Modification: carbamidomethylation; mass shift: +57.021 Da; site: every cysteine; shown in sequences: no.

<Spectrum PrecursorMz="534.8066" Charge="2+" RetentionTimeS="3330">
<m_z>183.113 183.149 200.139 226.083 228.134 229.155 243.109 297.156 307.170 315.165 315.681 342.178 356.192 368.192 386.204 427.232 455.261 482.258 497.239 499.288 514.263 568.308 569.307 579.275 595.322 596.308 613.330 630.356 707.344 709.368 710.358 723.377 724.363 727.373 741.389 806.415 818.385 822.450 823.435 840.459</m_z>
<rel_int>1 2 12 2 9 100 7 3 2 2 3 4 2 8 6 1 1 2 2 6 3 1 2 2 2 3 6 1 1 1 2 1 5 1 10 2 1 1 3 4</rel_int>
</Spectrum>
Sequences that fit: {"NLSAINQVPL": "99%"}
Error: +1.1 ppm
Bonds covered: 7 of 9
Cleavage: one end was not made by the enzyme
Explained peaks: 200.139 a2, 228.134 b2, 229.155 y2, 243.109 internal NQ, 297.156 b3-H2O, 315.165 b3, 342.178 internal NQV, 356.192 internal INQ, 368.192 b4-H2O, 386.204 b4, 427.232 internal AINQ, 455.261 internal INQV, 482.258 b5-NH3, 499.288 b5, 595.322 b6-H2O, 596.308 b6-NH3, 613.330 b6, 723.377 b7-H2O, 724.363 b7-NH3, 741.389 b7, 822.450 b8-H2O, 823.435 b8-NH3, 840.459 b8

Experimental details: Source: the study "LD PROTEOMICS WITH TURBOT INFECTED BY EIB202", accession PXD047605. The sample under study is from Scophthalmus maximus. Cleaved with trypsin. The mass spectrometer used was Q Exactive HF, with HCD as the fragmentation method.